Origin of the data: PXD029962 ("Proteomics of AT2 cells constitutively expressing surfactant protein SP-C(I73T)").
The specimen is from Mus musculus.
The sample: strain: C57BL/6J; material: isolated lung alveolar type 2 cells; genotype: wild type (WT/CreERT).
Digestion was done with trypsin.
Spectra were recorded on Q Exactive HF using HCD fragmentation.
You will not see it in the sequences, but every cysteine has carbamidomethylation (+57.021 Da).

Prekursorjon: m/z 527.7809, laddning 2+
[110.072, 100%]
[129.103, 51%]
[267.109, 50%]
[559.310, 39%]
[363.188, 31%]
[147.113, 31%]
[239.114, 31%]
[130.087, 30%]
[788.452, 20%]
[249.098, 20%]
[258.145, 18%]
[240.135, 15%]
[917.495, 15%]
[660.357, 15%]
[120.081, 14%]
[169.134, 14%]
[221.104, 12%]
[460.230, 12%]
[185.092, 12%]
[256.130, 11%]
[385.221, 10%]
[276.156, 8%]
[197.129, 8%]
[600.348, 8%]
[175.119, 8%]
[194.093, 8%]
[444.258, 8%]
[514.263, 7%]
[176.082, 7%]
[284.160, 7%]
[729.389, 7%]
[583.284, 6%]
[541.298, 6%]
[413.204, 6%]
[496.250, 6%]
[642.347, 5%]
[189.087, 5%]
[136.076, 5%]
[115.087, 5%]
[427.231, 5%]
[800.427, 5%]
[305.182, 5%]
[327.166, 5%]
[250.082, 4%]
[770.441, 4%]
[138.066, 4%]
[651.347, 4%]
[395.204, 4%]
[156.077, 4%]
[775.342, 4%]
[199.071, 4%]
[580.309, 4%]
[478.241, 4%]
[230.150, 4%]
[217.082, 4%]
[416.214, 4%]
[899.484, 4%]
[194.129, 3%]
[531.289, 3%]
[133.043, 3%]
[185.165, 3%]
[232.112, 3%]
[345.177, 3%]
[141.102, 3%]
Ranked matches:
#1 HEKTPVSEK [0.99]
Mods: none
Elemental formula: C45H75N13O16
Calculated mass: 1053.5455 Da
Order not fixed by the main ion series: P5-V6
Explained peaks: 147.11 -> y1; 276.16 -> y2; 363.19 -> y3; 559.31 -> y5; 660.36 -> y6; 788.45 -> y7; 917.50 -> y8; 267.11 -> b2; 395.20 -> b3; 496.25 -> b4; 129.10 -> y1-H2O; 130.09 -> y1-NH3; 258.15 -> y2-H2O; 345.18 -> y3-H2O; 541.30 -> y5-H2O; 642.35 -> y6-H2O; 770.44 -> y7-H2O; 899.48 -> y8-H2O; 249.10 -> b2-H2O; 478.24 -> b4-H2O; 239.11 -> a2; 169.13 -> int PV-CO; 189.09 -> int SE-CO; 197.13 -> int PV; 199.07 -> int SE-H2O; 217.08 -> int SE; 230.15 -> int KT; 284.16 -> int PVS; 413.20 -> int PVSE; 110.07 -> Imm-H